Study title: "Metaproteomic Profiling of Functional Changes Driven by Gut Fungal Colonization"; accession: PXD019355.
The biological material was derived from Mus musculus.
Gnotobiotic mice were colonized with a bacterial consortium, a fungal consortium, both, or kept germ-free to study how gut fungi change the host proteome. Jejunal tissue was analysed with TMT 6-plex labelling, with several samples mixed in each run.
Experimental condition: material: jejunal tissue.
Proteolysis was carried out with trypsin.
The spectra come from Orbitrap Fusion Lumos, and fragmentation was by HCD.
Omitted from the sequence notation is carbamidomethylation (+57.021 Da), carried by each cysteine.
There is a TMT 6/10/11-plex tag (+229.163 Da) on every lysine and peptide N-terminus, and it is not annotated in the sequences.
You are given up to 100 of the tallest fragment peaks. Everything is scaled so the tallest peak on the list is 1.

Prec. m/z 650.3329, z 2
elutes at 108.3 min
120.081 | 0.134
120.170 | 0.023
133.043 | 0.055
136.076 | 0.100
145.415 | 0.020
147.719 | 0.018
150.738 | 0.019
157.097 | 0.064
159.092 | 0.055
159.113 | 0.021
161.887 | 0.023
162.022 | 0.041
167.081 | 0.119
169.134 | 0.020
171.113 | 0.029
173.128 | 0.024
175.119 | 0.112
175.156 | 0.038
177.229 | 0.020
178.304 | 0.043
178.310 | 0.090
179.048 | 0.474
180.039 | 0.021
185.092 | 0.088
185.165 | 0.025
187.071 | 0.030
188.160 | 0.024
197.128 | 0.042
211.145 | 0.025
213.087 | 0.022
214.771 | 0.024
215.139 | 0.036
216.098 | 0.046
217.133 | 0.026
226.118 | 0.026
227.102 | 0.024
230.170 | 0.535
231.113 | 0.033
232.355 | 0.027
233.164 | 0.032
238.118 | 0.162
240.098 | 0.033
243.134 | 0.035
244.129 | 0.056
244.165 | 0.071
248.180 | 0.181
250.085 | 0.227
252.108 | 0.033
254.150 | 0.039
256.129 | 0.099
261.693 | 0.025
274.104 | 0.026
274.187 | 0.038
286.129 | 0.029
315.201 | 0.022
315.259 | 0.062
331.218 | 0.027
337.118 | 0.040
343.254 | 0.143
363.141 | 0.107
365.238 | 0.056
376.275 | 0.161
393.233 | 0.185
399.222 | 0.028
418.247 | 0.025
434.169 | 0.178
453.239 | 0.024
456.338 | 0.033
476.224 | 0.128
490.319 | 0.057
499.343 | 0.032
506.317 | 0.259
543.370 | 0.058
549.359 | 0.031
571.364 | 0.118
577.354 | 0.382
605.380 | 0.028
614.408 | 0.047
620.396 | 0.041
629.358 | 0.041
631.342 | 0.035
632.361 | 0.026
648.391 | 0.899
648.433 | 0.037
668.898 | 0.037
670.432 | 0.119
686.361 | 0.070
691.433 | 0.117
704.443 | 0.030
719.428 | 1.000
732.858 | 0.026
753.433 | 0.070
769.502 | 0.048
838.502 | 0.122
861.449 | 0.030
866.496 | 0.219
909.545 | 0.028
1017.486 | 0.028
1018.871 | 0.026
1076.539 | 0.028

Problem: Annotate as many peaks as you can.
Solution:
179.048 y(1)
250.085 y(2)
337.118 y(3)
434.169 y(4)
393.233 b(1)
506.317 b(2)
577.354 b(3)
648.391 b(4)
719.428 b(5)
866.496 b(6)
365.238 a(1)
549.359 a(3)
620.396 a(4)
691.433 a(5)
838.502 a(6)
157.097 int PS-CO
167.081 int PS-H2O
185.092 int PS
238.118 int PSA-H2O
256.129 int PSA
120.081 imm F
133.043 imm C(cam)
136.076 imm Y
230.170 intact tag

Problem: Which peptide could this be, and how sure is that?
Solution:
#1 YLAAAFPSAC: 99%